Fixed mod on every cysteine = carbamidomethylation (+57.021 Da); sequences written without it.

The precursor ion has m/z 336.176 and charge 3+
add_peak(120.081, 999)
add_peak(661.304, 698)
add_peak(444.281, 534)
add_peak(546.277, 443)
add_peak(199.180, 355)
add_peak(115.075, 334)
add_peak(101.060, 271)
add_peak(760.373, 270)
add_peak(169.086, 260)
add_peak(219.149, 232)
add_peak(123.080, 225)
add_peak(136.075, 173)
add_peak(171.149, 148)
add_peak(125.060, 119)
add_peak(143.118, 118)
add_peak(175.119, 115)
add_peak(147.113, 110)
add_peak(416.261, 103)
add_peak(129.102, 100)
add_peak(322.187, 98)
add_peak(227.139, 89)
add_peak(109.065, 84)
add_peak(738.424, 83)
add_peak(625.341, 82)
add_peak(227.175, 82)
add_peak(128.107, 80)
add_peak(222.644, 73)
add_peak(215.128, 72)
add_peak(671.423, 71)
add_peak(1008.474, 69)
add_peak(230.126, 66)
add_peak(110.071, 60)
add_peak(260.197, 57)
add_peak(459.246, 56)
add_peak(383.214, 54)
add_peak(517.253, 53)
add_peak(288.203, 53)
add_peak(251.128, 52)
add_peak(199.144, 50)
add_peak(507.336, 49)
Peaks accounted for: 110.071 = imm(H); 120.081 = imm(F); 171.149 = int. VV-CO; 175.119 = y(1); 199.144 = int. VV; 219.149 = a(2); 230.126 = y(3)++; 322.187 = y(2); 459.246 = y(3); 546.277 = y(4); 661.304 = y(5); 760.373 = y(6)
ID: FVVDSHFR
Chance of being right: 99%
Modified residues: none
Formula: C47H67N13O12
Calculated mass: 1005.5032 Da
Matched intensity: 46%
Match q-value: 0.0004
Precursor neutral mass: 1005.506 Da

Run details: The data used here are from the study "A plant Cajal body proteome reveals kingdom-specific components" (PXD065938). The analysed material came from Nicotiana benthamiana. The sample: material: leaf nuclear fractions and isolated Cajal bodies; extract: fluorescence-activated sorted nuclei and particles, crosslink reversed; method: label-free, Orbitrap Exploris 480, top20 HCD; pooled peak list. Protein digestion was performed with trypsin. Multiply charged fragments may be listed at their singly charged m/z, since the data were charge-deconvoluted.